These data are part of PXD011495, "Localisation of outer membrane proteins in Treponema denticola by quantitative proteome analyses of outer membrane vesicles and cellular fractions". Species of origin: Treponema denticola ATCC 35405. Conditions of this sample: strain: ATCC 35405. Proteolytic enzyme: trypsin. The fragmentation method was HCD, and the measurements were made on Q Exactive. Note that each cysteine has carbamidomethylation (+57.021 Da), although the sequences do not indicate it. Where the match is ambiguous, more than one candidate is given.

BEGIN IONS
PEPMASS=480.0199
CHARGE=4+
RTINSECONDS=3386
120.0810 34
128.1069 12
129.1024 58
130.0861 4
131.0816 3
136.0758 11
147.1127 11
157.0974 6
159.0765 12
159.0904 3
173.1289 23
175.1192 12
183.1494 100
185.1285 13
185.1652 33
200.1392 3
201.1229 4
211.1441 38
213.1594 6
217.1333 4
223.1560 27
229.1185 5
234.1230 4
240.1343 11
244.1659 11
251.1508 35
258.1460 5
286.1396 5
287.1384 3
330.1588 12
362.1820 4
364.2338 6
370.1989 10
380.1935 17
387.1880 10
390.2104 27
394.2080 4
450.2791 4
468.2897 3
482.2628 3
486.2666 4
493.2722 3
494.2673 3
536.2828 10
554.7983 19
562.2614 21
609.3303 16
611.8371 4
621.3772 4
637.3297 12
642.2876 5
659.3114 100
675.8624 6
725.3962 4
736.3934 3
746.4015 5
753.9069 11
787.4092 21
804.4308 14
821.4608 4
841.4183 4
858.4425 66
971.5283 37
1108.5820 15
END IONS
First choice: PLVTGVELHIAKPGDNTR
P(correct): 99%
Modified residues: none
Formula: C84H141N25O26
Mass error: +1.3 ppm
Share of listed intensity explained: 83%
Backbone bonds with an ion: 14 of 17
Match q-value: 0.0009
Source protein: Glycine reductase complex proprotein GrdE2 (grdE-2, Q73KU7)
Protein positions: 41-58
Order taken from the database: P1-L2, E7-L8, G14-D15
Peak labels: 183.15: a2+, 659.31: y6+, 858.44: y8+, 129.10: internal GV-CO, 211.14: b2+, 971.53: y9+, 251.15: internal LH, 185.17: internal LV-CO, 223.16: internal LH-CO, 390.21: y3+, 173.13: internal VT-CO, 787.41: y7+, 562.26: y5+, 554.80: y10++, 380.19: internal ELH, 1108.58: y10+, 804.43: y15++, 185.13: internal IA, 330.16: y6++, 159.08: internal TG, 175.12: y1+, 240.13: internal VTG-H2O, 753.91: y14++, 370.20: y10+++, 387.19: internal TGVE, 675.86: y12++, 364.23: internal LHI, 213.16: internal LV, 157.10: internal GV, 642.29: y6-NH3+, 229.12: internal VE, 258.15: internal VTG, 286.14: internal GVE, 201.12: internal VT, 362.18: internal ELH-H2O, 394.21: y7++, 486.27: y9++, 841.42: y8-NH3+, 725.40: y13++, 821.46: b16++, 131.08: internal TG-CO, 200.14: internal AK